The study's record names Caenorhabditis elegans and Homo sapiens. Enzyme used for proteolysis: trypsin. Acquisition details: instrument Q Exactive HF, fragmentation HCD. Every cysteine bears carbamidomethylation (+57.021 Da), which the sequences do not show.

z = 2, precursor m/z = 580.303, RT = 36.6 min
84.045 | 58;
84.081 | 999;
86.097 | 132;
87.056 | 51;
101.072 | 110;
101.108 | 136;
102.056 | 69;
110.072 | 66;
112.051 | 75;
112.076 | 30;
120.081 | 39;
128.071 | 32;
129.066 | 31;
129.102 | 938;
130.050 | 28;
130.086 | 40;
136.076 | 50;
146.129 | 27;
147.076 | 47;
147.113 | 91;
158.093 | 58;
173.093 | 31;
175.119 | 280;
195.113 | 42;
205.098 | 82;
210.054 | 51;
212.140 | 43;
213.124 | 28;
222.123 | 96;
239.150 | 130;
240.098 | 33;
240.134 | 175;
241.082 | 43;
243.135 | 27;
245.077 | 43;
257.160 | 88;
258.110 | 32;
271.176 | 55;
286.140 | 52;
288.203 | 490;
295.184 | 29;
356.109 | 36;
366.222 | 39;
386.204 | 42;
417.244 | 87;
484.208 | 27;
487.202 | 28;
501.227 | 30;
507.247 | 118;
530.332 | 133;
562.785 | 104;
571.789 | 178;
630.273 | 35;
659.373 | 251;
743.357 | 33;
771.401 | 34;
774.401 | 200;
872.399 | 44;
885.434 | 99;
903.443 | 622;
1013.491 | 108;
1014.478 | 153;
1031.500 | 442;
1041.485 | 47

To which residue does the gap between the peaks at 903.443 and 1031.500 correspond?
Difference 128.057, in line with glutamine (Q) (residue mass 128.059).

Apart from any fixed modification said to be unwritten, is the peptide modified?
Modifications to report: none.

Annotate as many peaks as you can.
84.081 (immonium K-NH3), 903.443 (y7+), 288.203 (y2+), 1031.500 (y8+), 175.119 (y1+), 659.373 (y5+), 774.401 (y6+), 571.789 (parent-NH3++), 240.134 (b2-NH3+), 1014.478 (y8-NH3+), 101.108 (a1+), 530.332 (y4+), 86.097 (immonium L/I), 239.150 (b2-H2O+), 507.247 (y8-H2O++), 101.072 (immonium Q), 1013.491 (y8-H2O+), 885.434 (y7-H2O+), 257.160 (b2+), 417.244 (y3+), 102.056 (immonium E), 84.045 (immonium E-H2O), 158.093 (y1-NH3+), 271.176 (y2-NH3+), 872.399 (b7+), 245.077 (internal ED), 386.204 (b3+), 630.273 (b5+), 240.098 (internal QE-H2O), 743.357 (b6+), 258.110 (internal QE), 501.227 (b4+), 487.202 (internal EDEL), 484.208 (b4-NH3+), 243.135 (internal EL)

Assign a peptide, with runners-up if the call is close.
1. KQEDELEIR (confidence 99%)

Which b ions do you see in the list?
b2, b3, b4, b5, b6 and b7.

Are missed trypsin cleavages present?
Number missed: 1, directly after K1.

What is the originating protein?
Succinate--CoA ligase [ADP-forming] subunit beta, mitochondrial (suca-1, P53588, Caenorhabditis elegans), residues 266 to 274.